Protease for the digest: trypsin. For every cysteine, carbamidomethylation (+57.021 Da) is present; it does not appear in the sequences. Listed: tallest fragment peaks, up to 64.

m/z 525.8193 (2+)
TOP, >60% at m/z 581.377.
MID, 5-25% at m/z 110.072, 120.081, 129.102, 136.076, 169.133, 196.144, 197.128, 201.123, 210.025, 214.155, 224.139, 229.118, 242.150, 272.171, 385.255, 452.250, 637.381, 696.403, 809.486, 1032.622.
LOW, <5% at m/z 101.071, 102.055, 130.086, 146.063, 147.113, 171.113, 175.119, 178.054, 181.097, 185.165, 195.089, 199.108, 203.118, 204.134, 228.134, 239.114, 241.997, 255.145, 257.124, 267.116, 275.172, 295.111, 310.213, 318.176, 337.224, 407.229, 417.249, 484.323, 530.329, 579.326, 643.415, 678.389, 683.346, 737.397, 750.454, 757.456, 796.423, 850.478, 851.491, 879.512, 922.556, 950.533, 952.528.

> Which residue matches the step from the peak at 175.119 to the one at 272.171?
Peak-to-peak difference 97.052; matches proline (P), residue mass 97.053.

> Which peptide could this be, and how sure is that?
QIIDPVIPR
Confidence in the match: firm

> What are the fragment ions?
581.38,y5
809.49,y7
214.16,a2
696.40,y6
197.13,int PV
452.25,b4-H2O
224.14,b2-H2O
272.17,y2
201.12,int ID-CO
229.12,int ID
242.15,b2
385.26,y3
169.13,int PV-CO
175.12,y1
255.15,y2-NH3
484.32,y4
678.39,y6-H2O
337.22,b3-H2O
101.07,a1
310.21,int PVI

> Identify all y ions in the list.
y1, y2, y3, y4, y5, y6 and y7.

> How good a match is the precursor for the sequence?
Calculation gives m/z 525.8189, hence an error of +0.7 ppm.